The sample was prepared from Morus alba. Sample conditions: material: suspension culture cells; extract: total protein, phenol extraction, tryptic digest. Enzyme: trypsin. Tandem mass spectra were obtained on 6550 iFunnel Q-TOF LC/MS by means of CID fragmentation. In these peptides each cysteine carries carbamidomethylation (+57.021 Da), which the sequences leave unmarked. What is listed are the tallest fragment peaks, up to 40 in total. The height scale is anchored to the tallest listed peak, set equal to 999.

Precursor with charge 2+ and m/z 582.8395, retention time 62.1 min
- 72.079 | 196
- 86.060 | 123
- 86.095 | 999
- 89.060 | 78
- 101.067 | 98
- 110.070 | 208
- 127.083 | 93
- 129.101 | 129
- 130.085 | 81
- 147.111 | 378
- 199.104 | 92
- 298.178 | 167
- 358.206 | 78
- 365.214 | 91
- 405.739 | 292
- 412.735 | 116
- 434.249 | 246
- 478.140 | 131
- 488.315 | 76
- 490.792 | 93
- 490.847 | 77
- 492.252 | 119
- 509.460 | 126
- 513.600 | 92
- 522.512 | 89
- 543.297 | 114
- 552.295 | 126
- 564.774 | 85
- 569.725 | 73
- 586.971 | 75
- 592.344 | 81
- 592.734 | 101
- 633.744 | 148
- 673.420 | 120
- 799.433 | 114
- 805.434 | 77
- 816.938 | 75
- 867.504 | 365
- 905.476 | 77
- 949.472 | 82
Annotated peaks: 147.11 is y1; 673.42 is y7; 405.74 is y8++; 867.50 is y9; 434.25 is y9++; 490.79 is y10++; 298.18 is b3; 492.25 is b5; 905.48 is b10; 129.10 is y1-H2O; 130.09 is y1-NH3; 72.08 is V immonium; 86.10 is L/I immonium; 110.07 is H immonium
Candidate peptides:
1. (fo)-VGIGHVSIGGLK [good]
Mods: formylation on the N-terminus; Elemental formula: C52H89N15O15; Error: -1.6 ppm; Bonds covered: 6 of 11; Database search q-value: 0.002; Source protein: Polyphenol oxidase (L484_012131, W9RDC2)